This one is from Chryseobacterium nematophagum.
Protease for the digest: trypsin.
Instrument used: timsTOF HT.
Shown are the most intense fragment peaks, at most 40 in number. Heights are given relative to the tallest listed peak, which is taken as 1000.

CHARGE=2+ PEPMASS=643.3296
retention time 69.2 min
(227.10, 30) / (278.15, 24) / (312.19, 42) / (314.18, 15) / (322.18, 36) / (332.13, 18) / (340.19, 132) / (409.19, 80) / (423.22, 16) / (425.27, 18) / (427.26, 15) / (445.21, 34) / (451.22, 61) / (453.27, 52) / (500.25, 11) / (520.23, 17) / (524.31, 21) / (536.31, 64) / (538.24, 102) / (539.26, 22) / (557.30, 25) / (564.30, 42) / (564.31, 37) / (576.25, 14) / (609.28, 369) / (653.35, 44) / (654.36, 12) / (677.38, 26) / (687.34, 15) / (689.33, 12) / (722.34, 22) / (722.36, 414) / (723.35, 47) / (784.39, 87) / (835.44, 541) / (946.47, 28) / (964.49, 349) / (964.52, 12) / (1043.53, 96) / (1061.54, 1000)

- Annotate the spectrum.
  y2 +MK = 278.15, y3 +M = 409.19, y4 +E = 538.24, y5 +A = 609.28, y6 +L = 722.36, y7 +I = 835.44, y8 +E = 964.49, y9 +P = 1061.54, b3 +(-17.03)-QIP = 322.18, b4 +E = 451.22, b5 +I = 564.31, b6 +L = 677.38, y4-H2O = 520.23, y8-H2O = 946.47, y9-H2O = 1043.53, a4 = 423.22, a5 = 536.31, internal PE = 227.10, internal AEM = 332.13, internal IPE = 340.19, internal EILA = 427.26, internal LAEM = 445.21, internal IPEI = 453.27, internal PEILA = 524.31, internal PEILAE = 653.35

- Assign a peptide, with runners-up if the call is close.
  (-17.03)-QIPEILAEMMK
Certainty: 99%

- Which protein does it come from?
  DUF4136 domain-containing protein (D1632_07305, A0A3M7L9H9), residues 157 to 167 (not unique: other genes encoding it, 1).

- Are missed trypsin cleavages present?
  No.